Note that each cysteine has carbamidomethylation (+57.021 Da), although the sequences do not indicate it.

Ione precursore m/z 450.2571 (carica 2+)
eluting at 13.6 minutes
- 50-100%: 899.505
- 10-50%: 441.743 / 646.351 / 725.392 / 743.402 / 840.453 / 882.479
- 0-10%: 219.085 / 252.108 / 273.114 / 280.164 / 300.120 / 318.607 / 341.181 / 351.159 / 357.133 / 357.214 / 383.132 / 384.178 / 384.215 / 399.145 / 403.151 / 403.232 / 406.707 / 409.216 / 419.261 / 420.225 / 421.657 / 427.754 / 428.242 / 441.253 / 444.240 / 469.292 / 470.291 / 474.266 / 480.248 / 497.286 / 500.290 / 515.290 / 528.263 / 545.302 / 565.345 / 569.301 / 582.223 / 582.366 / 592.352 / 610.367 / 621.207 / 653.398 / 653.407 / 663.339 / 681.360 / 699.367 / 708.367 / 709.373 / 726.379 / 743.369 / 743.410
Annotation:
403.232,y3
474.266,y4
545.302,y5
646.351,y6
743.402,y7
497.286,b5
610.367,b6
725.392,b7
726.379,y7-NH3
409.216,b4-NH3
592.352,b6-H2O
708.367,b7-NH3
441.253,parent-H2O^2+
441.743,parent-NH3^2+
899.505,parent
341.181,internal-PTAA
357.214,internal-TAAL
Proposed peptides:
1) RPTAALDR [very high, 99%]
Precursor error: +1.3 ppm | From protein: D-xylonate dehydratase (xylD, Q9A9Z2) | Protein's organism: Caulobacter vibrioides | Residues the ladder does not order: none

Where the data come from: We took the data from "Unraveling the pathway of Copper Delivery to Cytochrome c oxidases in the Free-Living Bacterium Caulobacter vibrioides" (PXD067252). Taxonomy: Caulobacter vibrioides NA1000. Experimental condition: strain: NA1000; material: whole cells. Proteolysis was carried out with trypsin. Instrument: timsTOF Pro.